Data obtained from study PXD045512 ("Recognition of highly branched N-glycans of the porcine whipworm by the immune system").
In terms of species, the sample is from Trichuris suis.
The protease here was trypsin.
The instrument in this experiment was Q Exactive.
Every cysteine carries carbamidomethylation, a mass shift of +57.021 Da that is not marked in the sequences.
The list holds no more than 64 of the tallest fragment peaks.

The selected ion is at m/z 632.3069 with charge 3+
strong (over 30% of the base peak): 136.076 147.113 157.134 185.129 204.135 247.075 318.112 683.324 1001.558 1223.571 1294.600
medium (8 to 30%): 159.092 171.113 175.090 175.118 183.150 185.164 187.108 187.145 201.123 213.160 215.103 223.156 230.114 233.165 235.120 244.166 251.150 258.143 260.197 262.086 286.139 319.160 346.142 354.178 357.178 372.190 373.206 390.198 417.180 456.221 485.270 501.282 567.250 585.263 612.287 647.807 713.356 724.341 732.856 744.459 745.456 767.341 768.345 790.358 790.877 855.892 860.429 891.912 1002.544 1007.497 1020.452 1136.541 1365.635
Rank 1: IAMDVAASEFFKEHDGK
Assignment confidence: confident
Modifications: none
Monoisotopic mass: 1893.8931 Da
Precursor mass error: +3.0 ppm
Intensity explained: 61%
Bonds covered: 14 of 16
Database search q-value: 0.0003
Observed mass: 1893.899 Da
Order not fixed by the main ion series: I1-A2, M3-D4
Fragment ions:
mz,ion
147.11,y1+
157.13,a2+
171.11,VA internal
185.13,b2+
187.11,y2-NH3+
204.14,y2+
215.10,DV internal
230.11,AAS internal
247.08,MD internal
258.14,KE internal
286.14,DVA internal
318.11,AMD internal
319.16,y3+
346.14,MDV internal
357.18,y6++
417.18,AMDV internal
456.22,y4+
567.25,y5-H2O+
585.26,y5+
612.29,y10++
647.81,y11++
683.32,y12++
713.36,y6+
724.34,y13-NH3++
732.86,y13++
855.89,y15++
860.43,y7+
1007.50,y8+
1136.54,y9+
1223.57,y10+
1294.60,y11+
1365.64,y12+